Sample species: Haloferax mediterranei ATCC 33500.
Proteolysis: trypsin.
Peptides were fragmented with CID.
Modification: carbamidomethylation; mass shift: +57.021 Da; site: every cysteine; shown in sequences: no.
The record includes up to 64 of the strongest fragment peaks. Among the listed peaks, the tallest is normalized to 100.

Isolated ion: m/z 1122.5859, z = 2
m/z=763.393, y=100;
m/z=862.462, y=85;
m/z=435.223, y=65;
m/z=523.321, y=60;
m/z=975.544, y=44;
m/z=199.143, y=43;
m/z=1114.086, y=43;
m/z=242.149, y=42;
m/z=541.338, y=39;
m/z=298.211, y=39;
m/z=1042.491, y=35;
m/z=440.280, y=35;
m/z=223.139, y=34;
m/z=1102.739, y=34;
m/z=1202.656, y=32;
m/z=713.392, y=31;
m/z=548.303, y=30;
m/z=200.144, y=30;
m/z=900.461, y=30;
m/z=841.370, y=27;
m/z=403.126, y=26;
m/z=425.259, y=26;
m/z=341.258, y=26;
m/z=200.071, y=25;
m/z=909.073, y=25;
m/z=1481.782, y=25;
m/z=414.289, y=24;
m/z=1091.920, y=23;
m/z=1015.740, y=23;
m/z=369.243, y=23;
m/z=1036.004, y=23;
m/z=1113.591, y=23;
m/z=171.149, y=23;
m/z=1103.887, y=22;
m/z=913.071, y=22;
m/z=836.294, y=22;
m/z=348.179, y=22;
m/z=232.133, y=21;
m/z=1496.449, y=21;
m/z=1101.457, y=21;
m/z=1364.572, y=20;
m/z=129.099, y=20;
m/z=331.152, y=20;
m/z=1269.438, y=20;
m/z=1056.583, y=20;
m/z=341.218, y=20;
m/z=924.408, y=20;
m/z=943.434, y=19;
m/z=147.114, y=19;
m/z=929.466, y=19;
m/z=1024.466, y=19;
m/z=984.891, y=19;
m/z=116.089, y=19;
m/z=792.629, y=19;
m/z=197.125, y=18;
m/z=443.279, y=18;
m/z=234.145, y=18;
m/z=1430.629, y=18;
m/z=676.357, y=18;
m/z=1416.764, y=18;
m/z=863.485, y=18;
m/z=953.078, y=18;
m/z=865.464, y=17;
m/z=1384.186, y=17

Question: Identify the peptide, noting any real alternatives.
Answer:
* VVVAATGDDDVNLLVSQLSNSK	very strong, 99%

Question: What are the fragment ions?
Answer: y1+ 147.114, a2+ 171.149, b2+ 199.143, y2+ 234.145, int QL 242.149, b3+ 298.211, int NLL 341.218, b4+ 369.243, y4+ 435.223, b5+ 440.280, b6-H2O+ 523.321, b6+ 541.338, y5+ 548.303, y6+ 676.357, b8+ 713.392, y7+ 763.393, y8+ 862.462, y18-H2O++ 929.466, b10+ 943.434, y9+ 975.544, b11+ 1042.491, prec-H2O++ 1113.591, prec-NH3++ 1114.086, y11+ 1202.656, y13+ 1416.764, b15+ 1481.782

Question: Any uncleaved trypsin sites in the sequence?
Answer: None.